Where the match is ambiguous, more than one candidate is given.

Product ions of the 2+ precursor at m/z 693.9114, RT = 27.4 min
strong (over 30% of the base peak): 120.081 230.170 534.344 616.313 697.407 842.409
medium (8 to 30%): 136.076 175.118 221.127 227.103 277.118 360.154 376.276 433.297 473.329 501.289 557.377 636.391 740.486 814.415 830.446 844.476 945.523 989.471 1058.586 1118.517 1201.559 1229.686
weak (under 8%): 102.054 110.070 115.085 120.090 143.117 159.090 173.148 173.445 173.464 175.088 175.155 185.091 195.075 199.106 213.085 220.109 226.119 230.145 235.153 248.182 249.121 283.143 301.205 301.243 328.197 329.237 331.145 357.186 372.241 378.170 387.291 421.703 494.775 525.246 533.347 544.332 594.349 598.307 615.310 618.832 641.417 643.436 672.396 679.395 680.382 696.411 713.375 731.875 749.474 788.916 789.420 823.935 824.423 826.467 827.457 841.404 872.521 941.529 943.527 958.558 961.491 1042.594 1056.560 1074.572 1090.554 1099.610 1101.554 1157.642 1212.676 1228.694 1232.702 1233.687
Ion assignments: 175.118 y(1), 557.377 y(5), 672.396 y(6), 872.521 y(8), 501.289 y(9)²⁺, 1058.586 y(10), 329.237 b(1), 830.446 b(6), 943.527 b(7), 1042.594 b(8), 1099.610 b(9), 328.197 y(3)-NH3, 697.407 b(5)-H2O, 301.243 a(1), 102.054 imm(E), 230.170 tag ion
Candidates:
1. [+229.1629]-VGETVDLVGLR (high)
Modified residues: a TMT 6/10/11-plex tag on the N-terminus
Precursor mass error: +0.1 ppm
Bond coverage: 9 of 10
Measured neutral mass: 1385.808 Da
Order not shown by the fragments: T4-V5

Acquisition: The biological material was derived from Arabidopsis thaliana. Experimental condition: material: seedling. The proteins were cleaved with trypsin. Data were collected with HCD fragmentation on Q Exactive.